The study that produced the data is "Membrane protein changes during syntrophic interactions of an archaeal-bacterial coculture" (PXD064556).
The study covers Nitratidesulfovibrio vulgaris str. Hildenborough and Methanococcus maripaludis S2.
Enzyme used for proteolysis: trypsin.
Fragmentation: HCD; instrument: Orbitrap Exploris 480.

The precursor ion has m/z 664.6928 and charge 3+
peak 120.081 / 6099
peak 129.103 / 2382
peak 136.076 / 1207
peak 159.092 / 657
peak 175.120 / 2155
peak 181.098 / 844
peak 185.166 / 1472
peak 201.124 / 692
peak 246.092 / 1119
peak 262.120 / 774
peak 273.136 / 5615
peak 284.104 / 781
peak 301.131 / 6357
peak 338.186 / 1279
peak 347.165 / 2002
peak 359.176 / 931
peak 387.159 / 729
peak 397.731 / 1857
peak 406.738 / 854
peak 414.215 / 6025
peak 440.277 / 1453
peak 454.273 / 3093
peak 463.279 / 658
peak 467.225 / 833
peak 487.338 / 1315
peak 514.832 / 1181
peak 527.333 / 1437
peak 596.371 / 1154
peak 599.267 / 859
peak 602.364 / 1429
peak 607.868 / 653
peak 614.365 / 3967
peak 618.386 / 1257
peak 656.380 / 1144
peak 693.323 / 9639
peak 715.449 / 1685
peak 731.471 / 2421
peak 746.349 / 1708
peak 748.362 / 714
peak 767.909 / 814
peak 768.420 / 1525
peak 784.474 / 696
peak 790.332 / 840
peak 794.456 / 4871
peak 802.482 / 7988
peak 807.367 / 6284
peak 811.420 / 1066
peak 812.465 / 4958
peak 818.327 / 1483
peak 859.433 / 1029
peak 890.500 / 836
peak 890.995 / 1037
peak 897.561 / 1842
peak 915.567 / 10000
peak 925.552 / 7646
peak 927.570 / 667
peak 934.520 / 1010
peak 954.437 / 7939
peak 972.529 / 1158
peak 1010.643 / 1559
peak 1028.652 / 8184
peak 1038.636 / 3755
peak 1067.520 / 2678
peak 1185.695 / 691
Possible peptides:
1. RGVTLSPTLLFNPEEYR: high
Mods: none
Elemental formula: C90H142N24O27
Theoretical neutral mass: 1991.0476 Da
Precursor mass error: +4.5 ppm
Intensity explained: 50%
Source protein: AhpF family protein/thioredoxin reductase (DVU_0283, Q72FD1)
Residues: 179-195
Species: Nitratidesulfovibrio vulgaris
Neutral mass: 1991.057 Da
Peak assignments:
peak 120.081 / 6099 imm(F)
peak 129.103 / 2382 none
peak 136.076 / 1207 imm(Y)
peak 159.092 / 657 none
peak 175.120 / 2155 y1
peak 181.098 / 844 none
peak 185.166 / 1472 none
peak 201.124 / 692 int VT
peak 246.092 / 1119 none
peak 262.120 / 774 int FN
peak 273.136 / 5615 none
peak 284.104 / 781 none
peak 301.131 / 6357 none
peak 338.186 / 1279 y2
peak 347.165 / 2002 y5^2
peak 359.176 / 931 int FNP
peak 387.159 / 729 none
peak 397.731 / 1857 b8-18^2
peak 406.738 / 854 b8^2
peak 414.215 / 6025 none
peak 440.277 / 1453 none
peak 454.273 / 3093 b9-18^2
peak 463.279 / 658 b9^2
peak 467.225 / 833 y3
peak 487.338 / 1315 none
peak 514.832 / 1181 none
peak 527.333 / 1437 b5
peak 596.371 / 1154 none
peak 599.267 / 859 none
peak 602.364 / 1429 none
peak 607.868 / 653 none
peak 614.365 / 3967 b6
peak 618.386 / 1257 none
peak 656.380 / 1144 none
peak 693.323 / 9639 y5
peak 715.449 / 1685 none
peak 731.471 / 2421 none
peak 746.349 / 1708 none
peak 748.362 / 714 none
peak 767.909 / 814 none
peak 768.420 / 1525 none
peak 784.474 / 696 a8
peak 790.332 / 840 none
peak 794.456 / 4871 b8-18
peak 802.482 / 7988 none
peak 807.367 / 6284 y6
peak 811.420 / 1066 none
peak 812.465 / 4958 b8
peak 818.327 / 1483 none
peak 859.433 / 1029 none
peak 890.500 / 836 none
peak 890.995 / 1037 none
peak 897.561 / 1842 a9
peak 915.567 / 10000 none
peak 925.552 / 7646 b9
peak 927.570 / 667 none
peak 934.520 / 1010 none
peak 954.437 / 7939 y7
peak 972.529 / 1158 none
peak 1010.643 / 1559 a10
peak 1028.652 / 8184 none
peak 1038.636 / 3755 b10
peak 1067.520 / 2678 y8
peak 1185.695 / 691 b11
Looks chimeric with: NWLLSLDALKR, 2+, precursor 664.89. Ions: b2 301.131, b3 414.215, y4 487.338, y5 602.364, y6 715.449, y7 802.482, y8 915.567, y9 1028.652